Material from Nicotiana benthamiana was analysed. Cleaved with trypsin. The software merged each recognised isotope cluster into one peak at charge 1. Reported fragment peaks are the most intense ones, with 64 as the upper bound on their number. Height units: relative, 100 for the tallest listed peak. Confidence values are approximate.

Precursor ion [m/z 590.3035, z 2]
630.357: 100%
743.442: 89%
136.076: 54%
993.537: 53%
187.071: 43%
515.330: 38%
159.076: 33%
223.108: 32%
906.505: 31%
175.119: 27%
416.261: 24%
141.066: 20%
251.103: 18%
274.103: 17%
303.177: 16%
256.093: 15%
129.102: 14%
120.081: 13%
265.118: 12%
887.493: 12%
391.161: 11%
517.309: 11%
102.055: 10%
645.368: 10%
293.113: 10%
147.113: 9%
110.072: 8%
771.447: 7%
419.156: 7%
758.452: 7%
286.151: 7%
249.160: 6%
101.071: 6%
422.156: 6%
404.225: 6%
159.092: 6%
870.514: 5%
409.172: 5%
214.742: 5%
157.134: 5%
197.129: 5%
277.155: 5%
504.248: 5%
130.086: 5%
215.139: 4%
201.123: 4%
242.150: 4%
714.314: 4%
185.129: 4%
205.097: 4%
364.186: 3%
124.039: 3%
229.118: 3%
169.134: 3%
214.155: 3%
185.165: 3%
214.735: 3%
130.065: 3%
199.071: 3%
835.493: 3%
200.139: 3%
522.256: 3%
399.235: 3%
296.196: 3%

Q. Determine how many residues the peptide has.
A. The peptide is 10 residues long.

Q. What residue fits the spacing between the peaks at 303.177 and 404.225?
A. With a residue mass of 101.048, threonine (T) matches the gap of 101.048.

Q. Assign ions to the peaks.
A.
- y1, 175.12
- y3, 303.18
- y4, 404.23
- y5, 517.31
- y6, 645.37
- y7, 758.45
- y8, 887.49
- b2, 293.11
- b3, 422.16
- y3-NH3, 286.15
- a2, 265.12
- Imm-Q, 101.07
- Imm-E, 102.06
- Imm-Y, 136.08

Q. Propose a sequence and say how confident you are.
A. YEELQITAGR
Reliability: very likely, 85%
Probably co-isolated: GESYLDVIQR (2+), giving b2 187.07, b3 274.10, y3 416.26, y4 515.33, y5 630.36, y6 743.44, y7 906.51, y8 993.54